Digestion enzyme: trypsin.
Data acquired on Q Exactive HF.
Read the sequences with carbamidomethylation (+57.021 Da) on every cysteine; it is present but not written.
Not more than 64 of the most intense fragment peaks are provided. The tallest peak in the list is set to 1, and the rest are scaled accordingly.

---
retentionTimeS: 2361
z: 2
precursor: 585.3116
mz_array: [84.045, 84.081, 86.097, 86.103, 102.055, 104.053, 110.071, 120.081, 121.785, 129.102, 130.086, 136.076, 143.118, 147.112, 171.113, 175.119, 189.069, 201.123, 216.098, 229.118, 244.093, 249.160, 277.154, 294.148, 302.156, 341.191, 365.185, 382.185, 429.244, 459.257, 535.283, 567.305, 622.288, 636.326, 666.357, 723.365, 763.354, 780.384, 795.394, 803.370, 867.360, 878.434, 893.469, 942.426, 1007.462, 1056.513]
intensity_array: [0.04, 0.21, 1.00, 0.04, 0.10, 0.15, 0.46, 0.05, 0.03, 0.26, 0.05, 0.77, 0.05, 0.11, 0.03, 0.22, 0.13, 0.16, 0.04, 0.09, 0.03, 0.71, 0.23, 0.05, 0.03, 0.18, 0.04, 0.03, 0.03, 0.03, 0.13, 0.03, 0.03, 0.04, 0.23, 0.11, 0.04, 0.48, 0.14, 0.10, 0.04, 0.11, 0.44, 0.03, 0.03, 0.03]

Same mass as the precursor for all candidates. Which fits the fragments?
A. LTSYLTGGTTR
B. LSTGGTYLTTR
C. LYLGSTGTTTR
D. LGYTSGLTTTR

Select C (LYLGSTGTTTR). Ion matches (b and y): 2 for A, 3 for B, 7 for C and 3 for D.

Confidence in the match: 99%
Identified fragments: imm(L/I) at 86.097, imm(Y) at 136.076, internal-LG-CO at 143.118, internal-LG at 171.113, y1 at 175.119, a2 at 249.160, b2 at 277.154, y8-NH3 2+ at 382.185, y5 at 535.283, y6 at 636.326, y7 at 723.365, y8-NH3 at 763.354, y8 at 780.384, y9 at 893.469